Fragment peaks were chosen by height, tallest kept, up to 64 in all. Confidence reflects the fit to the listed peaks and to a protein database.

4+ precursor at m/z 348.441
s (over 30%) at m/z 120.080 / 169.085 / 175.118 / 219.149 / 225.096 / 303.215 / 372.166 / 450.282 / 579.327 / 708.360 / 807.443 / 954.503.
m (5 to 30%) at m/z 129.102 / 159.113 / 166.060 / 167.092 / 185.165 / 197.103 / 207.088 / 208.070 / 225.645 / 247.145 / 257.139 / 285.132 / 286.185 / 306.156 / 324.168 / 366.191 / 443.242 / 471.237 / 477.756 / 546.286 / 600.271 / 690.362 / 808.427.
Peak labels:
ion	m/z
y1	175.118
y2	303.215
y3	450.282
y3++	225.645
y4	579.327
y5	708.360
y6	807.443
y7	954.503
y7++	477.756
y8++	546.286
b8++	471.237
y2-NH3	286.185
y5-H2O	690.362
a2	185.165
internal-SH-CO	197.103
internal-SH-H2O	207.088
internal-FV-CO	219.149
internal-SH	225.096
internal-FV	247.145
internal-VSH-H2O	306.156
internal-VSH	324.168
internal-SHF	372.166
F immonium	120.080
Plausible peptides:
- LVSHFVEEFKR 99%
Modifications: none
Chemical formula: C65H99N17O17
Bond coverage: 8 of 10
Order not fixed by the main ion series: L1-S3

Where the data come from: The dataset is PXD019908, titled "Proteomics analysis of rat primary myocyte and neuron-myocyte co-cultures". Taxon: Rattus norvegicus. Peptides were generated by digestion with trypsin. MS instrument: Q Exactive.